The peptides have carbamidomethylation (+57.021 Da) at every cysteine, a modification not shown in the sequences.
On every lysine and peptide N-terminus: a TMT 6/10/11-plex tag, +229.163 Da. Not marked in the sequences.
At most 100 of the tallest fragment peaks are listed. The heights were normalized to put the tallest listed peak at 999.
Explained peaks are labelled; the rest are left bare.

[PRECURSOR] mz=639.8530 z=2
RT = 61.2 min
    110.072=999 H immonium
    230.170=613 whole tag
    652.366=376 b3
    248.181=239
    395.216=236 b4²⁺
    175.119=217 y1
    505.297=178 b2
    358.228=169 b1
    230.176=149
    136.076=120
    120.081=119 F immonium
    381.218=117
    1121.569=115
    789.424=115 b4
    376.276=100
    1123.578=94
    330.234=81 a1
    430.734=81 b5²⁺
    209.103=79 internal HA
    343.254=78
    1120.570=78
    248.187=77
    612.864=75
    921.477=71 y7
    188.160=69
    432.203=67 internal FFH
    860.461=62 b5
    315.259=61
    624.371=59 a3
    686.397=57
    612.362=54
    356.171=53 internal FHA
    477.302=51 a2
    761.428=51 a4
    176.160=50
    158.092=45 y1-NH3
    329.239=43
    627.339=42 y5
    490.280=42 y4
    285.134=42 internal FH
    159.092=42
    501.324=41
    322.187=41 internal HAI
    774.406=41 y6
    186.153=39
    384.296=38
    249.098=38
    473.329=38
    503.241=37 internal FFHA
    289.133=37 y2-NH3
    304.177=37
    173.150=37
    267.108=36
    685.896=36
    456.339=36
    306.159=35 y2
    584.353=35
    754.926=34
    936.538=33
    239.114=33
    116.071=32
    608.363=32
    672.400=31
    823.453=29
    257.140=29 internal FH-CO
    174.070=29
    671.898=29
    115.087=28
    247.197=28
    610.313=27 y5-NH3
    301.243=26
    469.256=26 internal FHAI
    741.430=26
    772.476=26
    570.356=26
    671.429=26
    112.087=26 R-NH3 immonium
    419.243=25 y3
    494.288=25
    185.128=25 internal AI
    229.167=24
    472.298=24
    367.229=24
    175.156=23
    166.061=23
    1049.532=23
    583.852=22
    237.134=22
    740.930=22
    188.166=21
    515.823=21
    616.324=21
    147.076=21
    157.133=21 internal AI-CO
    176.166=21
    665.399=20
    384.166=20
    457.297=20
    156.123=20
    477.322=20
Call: QFFHAIMR [secure]
Modified residues: only the fixed ones | Error: +0.7 ppm | Bond coverage: 7 of 7 | Protein: ATP-dependent translocase ABCB1 (ABCB1, P08183) | Order not shown by the fragments: none

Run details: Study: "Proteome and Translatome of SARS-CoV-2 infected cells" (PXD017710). Organism of origin: Homo sapiens. Proteins were cut into peptides with trypsin. Mass spectrometer: Q Exactive HF. Fragmentation method: HCD.